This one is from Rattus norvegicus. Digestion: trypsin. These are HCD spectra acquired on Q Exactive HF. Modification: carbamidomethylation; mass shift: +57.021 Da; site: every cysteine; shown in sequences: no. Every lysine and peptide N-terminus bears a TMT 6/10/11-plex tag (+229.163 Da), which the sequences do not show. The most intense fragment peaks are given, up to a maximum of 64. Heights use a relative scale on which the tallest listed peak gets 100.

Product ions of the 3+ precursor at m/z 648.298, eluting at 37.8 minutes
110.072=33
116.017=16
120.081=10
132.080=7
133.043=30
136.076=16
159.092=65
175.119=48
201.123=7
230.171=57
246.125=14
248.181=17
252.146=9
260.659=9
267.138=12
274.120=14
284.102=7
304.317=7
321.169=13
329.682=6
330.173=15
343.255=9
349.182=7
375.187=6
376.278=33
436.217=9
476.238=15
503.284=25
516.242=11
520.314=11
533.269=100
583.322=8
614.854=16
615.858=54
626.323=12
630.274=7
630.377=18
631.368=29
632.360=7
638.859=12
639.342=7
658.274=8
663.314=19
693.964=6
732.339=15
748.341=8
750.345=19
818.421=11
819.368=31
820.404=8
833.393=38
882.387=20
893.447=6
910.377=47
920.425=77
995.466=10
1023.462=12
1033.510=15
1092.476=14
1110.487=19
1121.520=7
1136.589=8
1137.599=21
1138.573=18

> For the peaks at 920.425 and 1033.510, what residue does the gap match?
That is a gap of 113.085, so it matches leucine or isoleucine (L/I) (residue mass 113.084).

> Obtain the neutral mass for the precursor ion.
It is 1941.872 Da, since (m/z − 1.00728) × 3 gives that value.

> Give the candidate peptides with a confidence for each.
LCCSCISWNPSSSR (prob. 99%)

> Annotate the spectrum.
y1 +R 175.12 | y3 +SS 349.18 | y4 +S 436.22 | y5 +P 533.27 | y5++ 267.14 | y7 +WN 833.39 | y8 +S 920.43 | y9 +I 1033.51 | b1 +L 343.26 | b2 +C 503.28 | b3 +C 663.31 | b4 +S 750.35 | b5 +C 910.38 | b6 +I 1023.46 | b7 +S 1110.49 | y5-NH3 516.24 | b4-H2O 732.34 | b7-H2O 1092.48 | a5 882.39 | a6 995.47 | IS internal 201.12 | CI-CO internal 246.13 | CI internal 274.12 | immonium C(cam) 133.04 | immonium W 159.09 | whole tag 230.17